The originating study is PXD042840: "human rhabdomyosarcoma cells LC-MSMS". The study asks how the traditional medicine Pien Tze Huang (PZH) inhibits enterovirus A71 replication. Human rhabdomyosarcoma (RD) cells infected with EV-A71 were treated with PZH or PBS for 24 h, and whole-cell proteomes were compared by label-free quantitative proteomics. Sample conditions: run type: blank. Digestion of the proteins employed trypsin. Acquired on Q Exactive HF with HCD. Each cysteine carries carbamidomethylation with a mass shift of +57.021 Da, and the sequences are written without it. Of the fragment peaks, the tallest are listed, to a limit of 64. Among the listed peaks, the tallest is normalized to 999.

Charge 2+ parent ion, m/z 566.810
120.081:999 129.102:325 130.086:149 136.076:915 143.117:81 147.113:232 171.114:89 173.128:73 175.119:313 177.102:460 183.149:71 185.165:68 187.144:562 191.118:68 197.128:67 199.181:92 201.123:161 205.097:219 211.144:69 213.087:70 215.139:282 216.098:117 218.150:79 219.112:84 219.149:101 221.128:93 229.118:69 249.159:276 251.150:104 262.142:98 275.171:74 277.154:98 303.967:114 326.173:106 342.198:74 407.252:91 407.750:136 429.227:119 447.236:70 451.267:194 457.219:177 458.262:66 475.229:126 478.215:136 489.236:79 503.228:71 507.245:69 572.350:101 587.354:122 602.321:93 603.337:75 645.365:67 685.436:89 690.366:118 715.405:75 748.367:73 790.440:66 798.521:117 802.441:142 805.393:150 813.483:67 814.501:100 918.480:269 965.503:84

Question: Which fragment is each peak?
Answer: 147.113 y1, 262.142 y2, 478.215 y4, 690.366 y6, 805.393 y7, 918.480 y8, 215.139 b2, 129.102 y1-H2O, 130.086 y1-NH3, 197.128 b2-H2O, 187.144 a2

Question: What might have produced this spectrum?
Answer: TLIDLVTDDK 99%

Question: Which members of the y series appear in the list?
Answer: y1, y2, y4, y6, y7 and y8.

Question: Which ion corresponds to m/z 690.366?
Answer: m/z 690.366 is labelled y6, which refers to the last 6 residues (LVTDDK), charge 1+.

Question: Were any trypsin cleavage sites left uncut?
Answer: No.

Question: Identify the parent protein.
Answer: Zinc finger E-box-binding homeobox 2 (ZEB2, O60315), residues 561 to 570.